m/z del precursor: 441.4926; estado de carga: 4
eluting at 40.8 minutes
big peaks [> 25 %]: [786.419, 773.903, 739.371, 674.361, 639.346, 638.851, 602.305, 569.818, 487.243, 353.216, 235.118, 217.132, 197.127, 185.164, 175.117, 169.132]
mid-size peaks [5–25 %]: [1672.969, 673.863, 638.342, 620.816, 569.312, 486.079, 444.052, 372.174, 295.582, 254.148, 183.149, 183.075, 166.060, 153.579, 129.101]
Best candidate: AGVPVVGPLPHHPGMAAR
Match confidence: 90%
Not ruled out: none close
PTMs: none
Precursor error: -2.7 ppm
Matched intensity: 32%
Cleavages seen: 5 of 17
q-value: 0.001
Protein match: ATP-dependent dethiobiotin synthetase BioD (bioD, A0A0K2GD19)
Location: 197-214
Precursor neutral mass: 1761.941 Da
Peaks accounted for: 175.117 y1 +R, 602.305 y6, 739.371 y7 +H, 487.243 y9^2 +PH, 620.816 y12^2 +GPL, 254.148 int. GVP, 353.216 int. GVPV, 372.174 int. PHH

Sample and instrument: The sample was prepared from Nitrospira moscoviensis. Digestion of the proteins employed trypsin. The instrument in this experiment was Q Exactive.